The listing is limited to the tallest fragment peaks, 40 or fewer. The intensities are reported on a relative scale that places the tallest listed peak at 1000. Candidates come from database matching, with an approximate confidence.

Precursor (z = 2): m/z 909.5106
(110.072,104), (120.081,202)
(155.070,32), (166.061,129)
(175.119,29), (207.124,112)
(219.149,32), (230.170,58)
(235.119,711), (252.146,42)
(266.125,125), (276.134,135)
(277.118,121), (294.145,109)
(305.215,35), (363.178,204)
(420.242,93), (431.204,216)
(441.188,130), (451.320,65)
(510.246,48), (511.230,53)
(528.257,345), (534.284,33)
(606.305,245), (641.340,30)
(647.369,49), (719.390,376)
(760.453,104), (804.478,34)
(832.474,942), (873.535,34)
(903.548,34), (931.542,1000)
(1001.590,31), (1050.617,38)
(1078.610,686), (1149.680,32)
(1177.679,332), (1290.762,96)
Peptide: (+304.21)-DADLLVFVIPHQF
Assignment confidence: confident, 99%
Alternatives: -
Mods: a TMTpro tag on the N-terminus
Elemental formula: C81[13C]7H133N17[15N]2O22
Theoretical neutral mass: 1817.0048 Da
Precursor mass error: +1.0 ppm
Matched intensity: 89%
Backbone bonds with an ion: 10 of 12
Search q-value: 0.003
Source protein: Glycerol-3-phosphate dehydrogenase [NAD(+)] (LOC103053874, A0A9F2R8B7)
Protein positions: 145-157
Protein's organism: Python bivittatus
Precursor neutral mass: 1817.007 Da
Order not fixed by the main ion series: A2-D3, Q12-F13
Identified fragments:
931.542	b6
832.474	b5
235.119	PH internal
1078.610	b7
719.390	b4
528.257	y4
1177.679	b8
606.305	b3
431.204	y3
363.178	PHQ internal
120.081	imm F
276.134	y2-H2O
266.125	HQ internal
277.118	y2-NH3
207.124	PH-CO internal
294.145	y2
110.072	imm H
1290.762	b9
420.242	b1
511.230	y4-NH3
510.246	y4-H2O
1050.617	a7
305.215	intact tag
903.548	a6
804.478	a5
1149.680	a8
641.340	y5

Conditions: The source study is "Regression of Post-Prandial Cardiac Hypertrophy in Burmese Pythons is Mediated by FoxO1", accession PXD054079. The analysed material came from Python bivittatus. Sample details: material: heart ventricle tissue; mixed: pooled feeding timepoints (TMT multiplex). Peptides were generated by digestion with trypsin. The measurements were made on Q Exactive HF-X. Fragment peaks have been charge-reduced to 1+ wherever their charge could be determined.